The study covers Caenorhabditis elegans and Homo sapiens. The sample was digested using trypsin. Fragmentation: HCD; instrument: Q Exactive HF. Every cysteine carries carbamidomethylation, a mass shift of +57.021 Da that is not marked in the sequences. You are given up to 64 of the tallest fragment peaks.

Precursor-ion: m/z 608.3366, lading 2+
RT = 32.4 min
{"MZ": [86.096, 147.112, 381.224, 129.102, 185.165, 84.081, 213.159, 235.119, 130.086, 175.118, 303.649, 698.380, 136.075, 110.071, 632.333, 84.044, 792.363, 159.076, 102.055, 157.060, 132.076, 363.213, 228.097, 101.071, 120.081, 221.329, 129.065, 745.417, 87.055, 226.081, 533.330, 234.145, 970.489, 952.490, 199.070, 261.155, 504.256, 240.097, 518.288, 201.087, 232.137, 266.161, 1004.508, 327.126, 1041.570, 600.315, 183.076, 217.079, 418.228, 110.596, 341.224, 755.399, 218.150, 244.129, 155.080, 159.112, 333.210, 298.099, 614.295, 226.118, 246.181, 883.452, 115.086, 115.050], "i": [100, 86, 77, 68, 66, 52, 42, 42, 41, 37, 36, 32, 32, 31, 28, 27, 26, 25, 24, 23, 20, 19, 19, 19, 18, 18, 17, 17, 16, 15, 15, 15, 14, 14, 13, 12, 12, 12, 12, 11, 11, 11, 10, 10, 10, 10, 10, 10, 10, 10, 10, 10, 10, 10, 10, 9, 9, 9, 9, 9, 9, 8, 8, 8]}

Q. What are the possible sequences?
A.
1. RALELDGQSVK (99%)

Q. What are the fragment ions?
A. 84.044 (Imm-E-H2O), 84.081 (Imm-K-NH3), 86.096 (Imm-L/I), 101.071 (Imm-Q), 102.055 (Imm-E), 129.102 (y1-H2O), 130.086 (y1-NH3), 147.112 (y1), 246.181 (y2), 333.210 (y3), 341.224 (b3), 518.288 (y5), 698.380 (b6), 755.399 (b7), 883.452 (b8), 952.490 (b9-H2O), 970.489 (b9), 1041.570 (y10-H2O)

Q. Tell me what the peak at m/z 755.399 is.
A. The annotation at m/z 755.399 is b7, which stands for the first 7 residues (RALELDG), charge 1+.

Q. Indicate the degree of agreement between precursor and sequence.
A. Computed m/z 608.3382, giving -2.7 ppm error.

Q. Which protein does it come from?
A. E3 ubiquitin-protein ligase CHIP (STUB1, Q9UNE7, Homo sapiens), residues 85 to 95.